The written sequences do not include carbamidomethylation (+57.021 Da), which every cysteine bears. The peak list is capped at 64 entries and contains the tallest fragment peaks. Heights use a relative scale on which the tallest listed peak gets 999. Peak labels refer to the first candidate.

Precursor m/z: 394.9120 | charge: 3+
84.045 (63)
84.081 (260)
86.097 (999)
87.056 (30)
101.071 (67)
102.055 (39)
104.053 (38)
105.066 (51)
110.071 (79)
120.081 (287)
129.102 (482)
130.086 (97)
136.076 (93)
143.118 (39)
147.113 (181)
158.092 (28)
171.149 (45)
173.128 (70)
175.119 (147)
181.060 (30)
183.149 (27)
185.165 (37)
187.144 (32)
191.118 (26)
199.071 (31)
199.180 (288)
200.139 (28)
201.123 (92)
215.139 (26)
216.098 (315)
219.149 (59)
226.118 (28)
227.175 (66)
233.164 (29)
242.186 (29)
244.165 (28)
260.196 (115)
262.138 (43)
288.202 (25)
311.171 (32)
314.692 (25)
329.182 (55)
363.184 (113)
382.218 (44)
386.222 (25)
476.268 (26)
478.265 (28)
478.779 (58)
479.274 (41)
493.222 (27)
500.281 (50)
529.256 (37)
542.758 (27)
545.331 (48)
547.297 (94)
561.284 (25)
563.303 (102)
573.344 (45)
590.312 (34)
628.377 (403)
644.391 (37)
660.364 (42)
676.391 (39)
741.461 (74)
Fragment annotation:
imm L/I 86.097
y1-H2O 129.102
y5 628.377
a2 199.180
imm K-NH3 84.081
y1 147.113
y1-NH3 130.086
y6 741.461
imm Q 101.071
b2 227.175
imm Q-NH3 84.045
y8++ 478.779
int LSQ 329.182
y2 262.138
int LSQ-H2O 311.171
y5++ 314.692
Peptide: LLSQIPLRDK, confident
Mods: none | Observed mass: 1181.714 Da | Order not shown by the fragments: S3-Q4, P6-R8

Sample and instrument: The sample derives from Nasonia vitripennis. Digestion protease: trypsin. Acquisition was done on Q Exactive HF.